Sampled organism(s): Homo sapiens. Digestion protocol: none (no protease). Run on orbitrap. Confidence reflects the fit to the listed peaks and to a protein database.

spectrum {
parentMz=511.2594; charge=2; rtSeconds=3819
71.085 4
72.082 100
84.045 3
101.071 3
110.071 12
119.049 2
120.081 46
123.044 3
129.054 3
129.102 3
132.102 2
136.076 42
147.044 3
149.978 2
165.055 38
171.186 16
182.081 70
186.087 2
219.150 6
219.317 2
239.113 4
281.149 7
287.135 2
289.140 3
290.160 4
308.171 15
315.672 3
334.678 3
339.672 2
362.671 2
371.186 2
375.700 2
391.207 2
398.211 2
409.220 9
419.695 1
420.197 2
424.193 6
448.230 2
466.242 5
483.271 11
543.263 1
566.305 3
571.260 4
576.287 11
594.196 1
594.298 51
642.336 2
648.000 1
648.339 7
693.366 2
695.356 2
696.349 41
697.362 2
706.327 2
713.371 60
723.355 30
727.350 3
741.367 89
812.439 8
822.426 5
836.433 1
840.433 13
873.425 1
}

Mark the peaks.
182.081: y1
281.149: y2
308.171: b3
409.220: b4
466.242: b5
594.298: b6
741.367: b7
371.186: b7^2
840.433: b8
290.160: b3-H2O
391.207: b4-H2O
448.230: b5-H2O
576.287: b6-H2O
289.140: b6-NH3^2
723.355: b7-H2O
362.671: b7-NH3^2
822.426: b8-H2O
566.305: a6
713.371: a7
812.439: a8
186.087: GQ internal
239.113: HT internal
287.135: TGQ internal
424.193: HTGQ internal
72.082: imm. V
84.045: imm. Q-NH3
101.071: imm. Q
110.071: imm. H
120.081: imm. F
136.076: imm. Y

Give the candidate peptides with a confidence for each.
GIHTGQFVY, 99%

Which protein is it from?
Large ribosomal subunit protein uL2 (RPL8, P62917), residues 81 to 89.

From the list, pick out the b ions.
b3, b4, b5, b6, b7 and b8.

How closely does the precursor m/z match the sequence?
Referenced to the computed m/z of 511.2587, the error is +1.3 ppm.